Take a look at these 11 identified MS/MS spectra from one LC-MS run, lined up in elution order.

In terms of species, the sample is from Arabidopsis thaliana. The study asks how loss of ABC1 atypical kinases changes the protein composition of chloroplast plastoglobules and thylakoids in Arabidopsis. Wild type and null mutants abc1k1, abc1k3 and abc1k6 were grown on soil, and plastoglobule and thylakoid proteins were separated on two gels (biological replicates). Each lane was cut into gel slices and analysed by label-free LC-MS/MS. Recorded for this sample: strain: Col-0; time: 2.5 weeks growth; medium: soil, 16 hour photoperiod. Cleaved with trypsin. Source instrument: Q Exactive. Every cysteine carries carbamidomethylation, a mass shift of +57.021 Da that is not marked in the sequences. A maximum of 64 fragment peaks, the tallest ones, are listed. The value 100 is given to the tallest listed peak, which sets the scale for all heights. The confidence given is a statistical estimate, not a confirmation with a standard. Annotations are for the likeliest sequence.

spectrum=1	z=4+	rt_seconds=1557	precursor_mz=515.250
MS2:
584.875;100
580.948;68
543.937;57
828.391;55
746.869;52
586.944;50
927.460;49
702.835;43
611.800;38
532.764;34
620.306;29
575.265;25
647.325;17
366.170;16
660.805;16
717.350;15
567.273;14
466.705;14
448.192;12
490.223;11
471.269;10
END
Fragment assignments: {"567.273": "y4", "828.391": "y6 +NF", "927.460": "y7 +V", "532.764": "y8^2 +H", "611.800": "y10^2 +TG", "647.325": "y11^2 +A", "746.869": "y13^2 +AQ", "543.937": "y14^3 +H", "586.944": "y15^3 +E", "702.835": "y12-17^2"}
Rank 1: EAVEHAQATGHVNFQEYK (prob. 99%)
Chemical formula: C90H132N26O30
Stretches of unproven order: E1-V3, A6-Q7, T9-G10, N13-F14, Q15-K18

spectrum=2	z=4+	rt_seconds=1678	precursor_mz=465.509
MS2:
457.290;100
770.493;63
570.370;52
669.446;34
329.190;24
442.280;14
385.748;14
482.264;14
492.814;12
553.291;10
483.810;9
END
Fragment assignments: {"457.290": "y4", "570.370": "y5 +L", "669.446": "y6 +V", "770.493": "y7 +T", "385.748": "y7^2", "492.814": "y9^2 +TL", "483.810": "y9-18^2", "482.264": "b4-18", "553.291": "b5-18"}
Rank 1: EKLEASGCTLTVLPGRK (prob. 90%)
Chemical formula: C79H139N23O26S
Stretches of unproven order: E1-C8, T9-L10, P14-K17

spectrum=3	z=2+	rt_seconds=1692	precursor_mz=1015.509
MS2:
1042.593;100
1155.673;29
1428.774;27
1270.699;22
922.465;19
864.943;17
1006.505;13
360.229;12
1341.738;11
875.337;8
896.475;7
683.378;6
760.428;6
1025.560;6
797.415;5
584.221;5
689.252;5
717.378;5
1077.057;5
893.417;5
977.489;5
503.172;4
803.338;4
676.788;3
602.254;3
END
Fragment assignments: {"360.229": "y3 +NVK", "760.428": "y7", "1042.593": "y10 +PGK", "1155.673": "y11 +L", "1270.699": "y12 +D", "1341.738": "y13 +A", "1428.774": "y14 +S", "864.943": "y18^2", "922.465": "y19^2 +D", "875.337": "b10", "1025.560": "y10-17", "1006.505": "precursor-18^2"}
Rank 1: SVDGGGESADLPGKGETINVK (prob. 90%)
Chemical formula: C84H140N24O34
Stretches of unproven order: S1-V2, G4-E7, P12-K14, G15-I18, N19-K21

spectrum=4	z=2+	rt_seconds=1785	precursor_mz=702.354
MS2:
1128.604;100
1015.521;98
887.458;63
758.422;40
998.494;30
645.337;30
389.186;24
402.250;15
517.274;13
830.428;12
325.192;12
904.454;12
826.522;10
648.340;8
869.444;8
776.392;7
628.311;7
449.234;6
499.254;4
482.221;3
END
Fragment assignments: {"402.250": "y3 +NIR", "517.274": "y4 +D", "645.337": "y5 +Q", "758.422": "y6 +I", "887.458": "y7 +E", "1015.521": "y8 +Q", "1128.604": "y9 +L", "389.186": "b3 +M(+15.99)QL", "499.254": "y4-18", "628.311": "y5-17", "869.444": "y7-18", "998.494": "y8-17"}
Rank 1: M(+15.99)QLQEIQDNIR (prob. 99%)
Chemical formula: C57H98N18O21S
Stretches of unproven order: M1-Q2, N9-R11

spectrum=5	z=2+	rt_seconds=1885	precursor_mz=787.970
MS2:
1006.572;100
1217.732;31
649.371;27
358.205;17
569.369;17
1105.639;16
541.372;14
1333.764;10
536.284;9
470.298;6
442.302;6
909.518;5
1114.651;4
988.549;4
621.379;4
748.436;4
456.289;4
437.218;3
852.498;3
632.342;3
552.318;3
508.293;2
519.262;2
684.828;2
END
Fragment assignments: {"852.498": "y8", "909.518": "y9 +G", "1006.572": "y10 +P", "1105.639": "y11 +V", "1333.764": "y13 +DI", "470.298": "b4", "569.369": "b5 +V", "1217.732": "b12", "988.549": "b10-17", "442.302": "a4", "541.372": "a5", "437.218": "internal-PGPGQ", "536.284": "internal-PGPGQV"}
Rank 1: KIDIVPGPGQVIPNK (prob. 90%)
Chemical formula: C72H123N19O20
Stretches of unproven order: K1-I2, D3-I4, P8-I12, P13-K15

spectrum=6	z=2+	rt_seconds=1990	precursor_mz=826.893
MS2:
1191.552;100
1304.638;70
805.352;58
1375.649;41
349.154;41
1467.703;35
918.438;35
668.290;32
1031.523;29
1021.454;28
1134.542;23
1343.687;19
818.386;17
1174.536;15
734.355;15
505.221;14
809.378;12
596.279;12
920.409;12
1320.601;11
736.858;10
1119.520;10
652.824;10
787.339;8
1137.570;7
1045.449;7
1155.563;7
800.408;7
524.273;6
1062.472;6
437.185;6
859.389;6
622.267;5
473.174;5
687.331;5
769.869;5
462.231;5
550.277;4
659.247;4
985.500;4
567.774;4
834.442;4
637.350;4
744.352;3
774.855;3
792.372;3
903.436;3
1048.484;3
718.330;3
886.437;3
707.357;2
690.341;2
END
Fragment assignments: {"505.221": "y5", "668.290": "y6 +Y", "805.352": "y7 +H", "918.438": "y8 +I", "1031.523": "y9 +L", "1191.552": "y10 +C", "596.279": "y10^2", "1304.638": "y11 +I", "652.824": "y11^2", "1467.703": "y12 +Y", "734.355": "y12^2", "769.869": "y13^2 +A", "349.154": "b3 +NAY", "462.231": "b4 +I", "622.267": "b5 +C", "985.500": "b8 +LIH", "1320.601": "b11 +YGD", "787.339": "y7-18", "1174.536": "y10-17", "718.330": "b6-17", "818.386": "precursor-17^2", "437.185": "internal-YIC"}
Rank 1: NAYICLIHYGDGEK (prob. 99%)
Chemical formula: C73H109N19O23S
Stretches of unproven order: G10-D11, G12-K14

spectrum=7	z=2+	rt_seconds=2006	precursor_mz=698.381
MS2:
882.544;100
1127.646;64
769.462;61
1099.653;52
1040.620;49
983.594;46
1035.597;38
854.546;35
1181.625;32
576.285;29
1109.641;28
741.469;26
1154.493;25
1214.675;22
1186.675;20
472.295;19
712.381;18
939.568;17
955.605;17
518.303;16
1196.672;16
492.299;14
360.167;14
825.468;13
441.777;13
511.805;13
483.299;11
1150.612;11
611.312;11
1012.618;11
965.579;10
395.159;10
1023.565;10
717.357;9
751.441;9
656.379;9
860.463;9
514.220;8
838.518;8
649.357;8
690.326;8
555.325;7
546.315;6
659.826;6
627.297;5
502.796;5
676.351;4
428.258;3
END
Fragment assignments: {"514.220": "y5", "627.297": "y6 +L", "1181.625": "y11", "472.295": "b4", "656.379": "b6 +PS", "769.462": "b7 +I", "882.544": "b8 +L", "441.777": "b8^2", "983.594": "b9 +T", "492.299": "b9^2", "1040.620": "b10 +G", "1127.646": "b11 +S", "1214.675": "b12 +S", "395.159": "y4-18", "751.441": "b7-18", "965.579": "b9-18", "483.299": "b9-18^2", "511.805": "b10-18^2", "1109.641": "b11-18", "555.325": "b11-18^2", "1196.672": "b12-18", "741.469": "a7", "854.546": "a8", "955.605": "a9", "1012.618": "a10", "1099.653": "a11"}
Rank 1: TLTRPSILTGSSY (prob. 99%)
Chemical formula: C61H102N16O21
Stretches of unproven order: T1-L2, T3-R4, P5-S6

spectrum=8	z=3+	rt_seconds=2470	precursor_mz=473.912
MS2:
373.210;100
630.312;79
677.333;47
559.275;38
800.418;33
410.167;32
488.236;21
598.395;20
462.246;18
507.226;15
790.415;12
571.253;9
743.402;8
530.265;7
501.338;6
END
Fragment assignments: {"373.210": "y3 +PEK", "488.236": "y4 +D", "559.275": "y5 +A", "630.312": "y6 +A", "743.402": "y7 +L", "800.418": "y8 +G", "507.226": "b4", "677.333": "b6 +LG", "790.415": "b7 +L"}
Rank 1: FFDPLGLAADPEK (prob. 99%)
Chemical formula: C67H98N14O20
Stretches of unproven order: F1-P4, P11-K13

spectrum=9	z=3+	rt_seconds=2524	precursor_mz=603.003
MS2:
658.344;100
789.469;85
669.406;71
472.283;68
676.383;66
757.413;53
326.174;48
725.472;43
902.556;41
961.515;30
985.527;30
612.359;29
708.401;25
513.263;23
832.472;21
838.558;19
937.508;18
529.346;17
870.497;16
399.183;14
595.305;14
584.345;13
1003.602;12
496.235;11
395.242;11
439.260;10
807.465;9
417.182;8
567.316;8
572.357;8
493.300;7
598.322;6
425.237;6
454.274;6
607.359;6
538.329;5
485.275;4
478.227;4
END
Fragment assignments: {"472.283": "y4", "658.344": "y6 +GE", "757.413": "y7 +V", "870.497": "y8 +L", "985.527": "y9 +D", "513.263": "b5", "937.508": "b9", "454.274": "y4-18", "496.235": "b5-17", "595.305": "b6-17", "485.275": "a5", "326.174": "internal-EVP", "439.260": "internal-IEVP", "538.329": "internal-PLDLV"}
Rank 1: VNGIEVPLDLVGEPLDK (prob. 90%)
Chemical formula: C81H135N19O27
Stretches of unproven order: V1-E5, V6-L8, G12-E13, P14-K17

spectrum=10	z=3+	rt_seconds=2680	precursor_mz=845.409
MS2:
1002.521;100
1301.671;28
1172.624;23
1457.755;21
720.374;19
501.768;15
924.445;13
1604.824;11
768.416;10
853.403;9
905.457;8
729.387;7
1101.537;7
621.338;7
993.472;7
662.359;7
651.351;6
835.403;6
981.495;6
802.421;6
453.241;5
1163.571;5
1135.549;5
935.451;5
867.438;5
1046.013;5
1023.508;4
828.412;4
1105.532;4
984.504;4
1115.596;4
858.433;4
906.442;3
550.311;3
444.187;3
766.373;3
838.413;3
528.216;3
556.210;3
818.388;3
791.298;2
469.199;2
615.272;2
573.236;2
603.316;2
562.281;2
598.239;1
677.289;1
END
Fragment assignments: {"621.338": "y5", "768.416": "y6 +F", "905.457": "y7 +H", "453.241": "y7^2", "1002.521": "y8 +P", "501.768": "y8^2", "1115.596": "y9 +I", "1172.624": "y10 +G", "1301.671": "y11 +E", "1457.755": "y13 +GV", "729.387": "y13^2", "1604.824": "y14 +F", "867.438": "y15^2 +E", "981.495": "y17^2 +LD", "1046.013": "y18^2 +E", "444.187": "b3 +WEQ", "573.236": "b4 +E", "603.316": "y5-18", "984.504": "y8-18", "720.374": "y13-18^2", "858.433": "y15-18^2", "1101.537": "y19-17^2", "556.210": "b4-17"}
Rank 1: WEQELDEFGVEGIPHFAFLDR (prob. 99%)
Chemical formula: C118H164N28O35
Stretches of unproven order: W1-Q3, L5-D6, G9-V10, A17-R21
Likely also present: LTYTLDEIEGPFEVASDGSVNFK/3 at m/z 844.42, with y6 651.351, y7 766.373, y8 853.403, y9 924.445, y10 1023.508, b10 1135.549

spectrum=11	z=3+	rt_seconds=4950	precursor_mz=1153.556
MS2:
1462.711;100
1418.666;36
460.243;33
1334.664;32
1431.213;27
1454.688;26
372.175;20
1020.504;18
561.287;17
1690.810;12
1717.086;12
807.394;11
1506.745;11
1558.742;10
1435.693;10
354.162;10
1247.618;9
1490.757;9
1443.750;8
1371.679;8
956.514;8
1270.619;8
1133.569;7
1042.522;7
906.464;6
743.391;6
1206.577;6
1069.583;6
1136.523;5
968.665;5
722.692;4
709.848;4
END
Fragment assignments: {"460.243": "y4", "561.287": "y5 +T", "807.394": "y7 +M(+15.99)V", "906.464": "y8 +V", "1020.504": "y9 +N", "1133.569": "y10 +L", "1247.618": "y11 +N", "1334.664": "y12 +S", "1435.693": "y13 +T", "1506.745": "y14 +A", "1462.711": "y26^2", "372.175": "b3 +EIE", "1690.810": "b14", "743.391": "y7-64", "1069.583": "y10-64", "1418.666": "y13-17", "709.848": "y13-17^2", "1206.577": "y21-18^2", "354.162": "b3-18", "1443.750": "b12-18", "1558.742": "b13-18"}
Rank 1: EIEYPGQVLRFEDNFDATSNLNVM(+15.99)VTPTDK (prob. 90%)
Chemical formula: C151H232N38O53S
Stretches of unproven order: E1-E3, P5-N14, F15-D16, M24-V25, P27-K30